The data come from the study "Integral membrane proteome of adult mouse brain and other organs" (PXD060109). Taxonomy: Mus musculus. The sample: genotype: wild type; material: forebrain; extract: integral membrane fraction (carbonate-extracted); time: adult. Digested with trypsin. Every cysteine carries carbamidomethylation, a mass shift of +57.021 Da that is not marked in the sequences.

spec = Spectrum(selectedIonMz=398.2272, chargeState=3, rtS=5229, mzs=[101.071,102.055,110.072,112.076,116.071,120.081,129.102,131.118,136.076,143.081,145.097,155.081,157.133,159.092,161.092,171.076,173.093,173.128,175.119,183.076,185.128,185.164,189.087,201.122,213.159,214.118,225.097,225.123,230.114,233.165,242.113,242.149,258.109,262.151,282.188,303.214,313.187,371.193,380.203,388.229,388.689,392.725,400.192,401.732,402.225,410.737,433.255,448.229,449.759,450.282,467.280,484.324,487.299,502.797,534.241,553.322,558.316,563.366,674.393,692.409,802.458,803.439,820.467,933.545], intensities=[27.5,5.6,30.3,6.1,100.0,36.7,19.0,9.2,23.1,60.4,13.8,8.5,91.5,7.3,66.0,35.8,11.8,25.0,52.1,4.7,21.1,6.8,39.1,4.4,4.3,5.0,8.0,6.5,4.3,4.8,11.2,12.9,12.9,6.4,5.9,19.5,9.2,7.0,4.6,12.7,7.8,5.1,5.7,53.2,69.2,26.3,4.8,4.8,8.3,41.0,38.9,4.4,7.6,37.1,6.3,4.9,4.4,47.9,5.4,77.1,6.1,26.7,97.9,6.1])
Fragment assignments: 101.071 -> Q immonium | 120.081 -> F immonium | 161.092 -> a2 | 171.076 -> b2-H2O | 175.119 -> y1 | 189.087 -> b2 | 242.113 -> b3-H2O | 313.187 -> internal AQL | 467.280 -> y8^2 | 502.797 -> y9^2 | 674.393 -> y6-H2O | 692.409 -> y6 | 933.545 -> y8
Best candidate: TSAQLFVTGIR (0.85); or another sequence or form (0.15)
PTMs: none
Elemental formula: C53H89N15O16
Share of listed intensity explained: 31%
Bond coverage: 4 of 10
Protein: Titin (Ttn, A2ASS6)
Neutral mass: 1191.660 Da